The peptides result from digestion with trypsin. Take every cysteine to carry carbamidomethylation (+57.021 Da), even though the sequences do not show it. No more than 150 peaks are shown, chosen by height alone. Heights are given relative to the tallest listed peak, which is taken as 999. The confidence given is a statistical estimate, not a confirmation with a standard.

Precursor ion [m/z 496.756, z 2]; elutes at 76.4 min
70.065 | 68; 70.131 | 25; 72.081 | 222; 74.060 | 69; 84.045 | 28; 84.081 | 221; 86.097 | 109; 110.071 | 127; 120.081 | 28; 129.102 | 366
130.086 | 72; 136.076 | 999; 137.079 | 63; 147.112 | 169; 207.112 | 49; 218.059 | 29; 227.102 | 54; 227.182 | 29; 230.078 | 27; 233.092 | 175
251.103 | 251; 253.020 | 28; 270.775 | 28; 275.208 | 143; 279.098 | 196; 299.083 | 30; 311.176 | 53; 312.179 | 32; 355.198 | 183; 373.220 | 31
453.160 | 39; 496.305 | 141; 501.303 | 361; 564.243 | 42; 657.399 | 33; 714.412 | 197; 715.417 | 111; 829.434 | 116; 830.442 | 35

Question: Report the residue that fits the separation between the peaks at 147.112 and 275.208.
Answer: Between the peaks lies a gap of 128.096, matching lysine (K), for which the residue mass is 128.095.

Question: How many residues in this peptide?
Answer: Residue count: 9.

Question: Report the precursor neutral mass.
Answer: By the relation M = (m/z − 1.00728) × 2, M is 991.497 Da.

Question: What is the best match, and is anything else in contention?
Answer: YDGGVPEKK
Certainty: confident, 99%

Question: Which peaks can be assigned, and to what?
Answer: 136.076 immonium Y | 129.102 y1-H2O | 501.303 y4 | 251.103 a2 | 72.081 immonium V | 84.081 immonium K-NH3 | 714.412 y7 | 279.098 b2 | 355.198 internal PEK | 147.112 y1 | 275.208 y2 | 829.434 y8 | 715.417 y7 13C | 130.086 y1-NH3 | 70.065 immonium P | 137.079 immonium Y 13C | 227.102 internal PE | 830.442 y8 13C | 657.399 y6 | 84.045 immonium E-H2O | 230.078 internal DGG

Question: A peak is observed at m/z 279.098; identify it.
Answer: The ion b2 accounts for m/z 279.098: the first 2 residues (YD), charge 1+.